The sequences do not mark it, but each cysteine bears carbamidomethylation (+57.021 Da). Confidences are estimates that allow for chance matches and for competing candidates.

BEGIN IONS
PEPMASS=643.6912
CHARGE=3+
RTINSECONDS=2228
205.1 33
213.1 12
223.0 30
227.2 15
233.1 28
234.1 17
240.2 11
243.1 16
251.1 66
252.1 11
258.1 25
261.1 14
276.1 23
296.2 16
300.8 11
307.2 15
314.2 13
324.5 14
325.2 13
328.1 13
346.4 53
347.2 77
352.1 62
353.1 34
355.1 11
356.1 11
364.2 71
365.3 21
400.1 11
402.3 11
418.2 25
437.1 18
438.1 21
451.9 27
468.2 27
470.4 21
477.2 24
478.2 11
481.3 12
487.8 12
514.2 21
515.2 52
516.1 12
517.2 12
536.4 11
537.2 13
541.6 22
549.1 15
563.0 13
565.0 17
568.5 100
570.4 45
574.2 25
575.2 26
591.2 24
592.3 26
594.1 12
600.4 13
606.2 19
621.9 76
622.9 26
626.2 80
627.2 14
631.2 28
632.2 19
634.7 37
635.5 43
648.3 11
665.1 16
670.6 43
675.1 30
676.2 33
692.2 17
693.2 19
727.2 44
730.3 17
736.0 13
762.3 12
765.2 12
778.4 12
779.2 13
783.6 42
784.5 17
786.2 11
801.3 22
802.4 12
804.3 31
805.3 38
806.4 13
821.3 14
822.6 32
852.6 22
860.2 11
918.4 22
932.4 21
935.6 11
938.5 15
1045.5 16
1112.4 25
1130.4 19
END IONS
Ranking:
#1 ILHLLSQGEHAVNGIAEK (99%)
Modified residues: none
Formula: C85H141N25O26
From protein: HTH-type transcriptional repressor CzrA (czrA, O31844)
Species: Bacillus subtilis
What each peak is: y2 (276.1), y3 (347.2), y6 (631.2), y7 (730.3), y8 (801.3), y9 (938.5), y11^2+ (563.0), y13^2+ (670.6), y14^2+ (727.2), y15^2+ (783.6), y16^3+ (568.5), b2 (227.2), b3 (364.2), b4 (477.2), b7 (805.3), b10^2+ (565.0), b11^2+ (600.4), b3 isotope (365.3), y8 isotope (802.4), b7 isotope (806.4)

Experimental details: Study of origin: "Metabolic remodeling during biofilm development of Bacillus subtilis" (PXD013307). Taxonomy: Bacillus subtilis subsp. subtilis NCIB 3610 = ATCC 6051 = DSM 10. Sample conditions: strain: NCIB 3610; material: pellicle biofilm cells; time: 32 h. The protease here was trypsin. Fragmentation = HCD. Fragment tolerance: 0.5 m/z.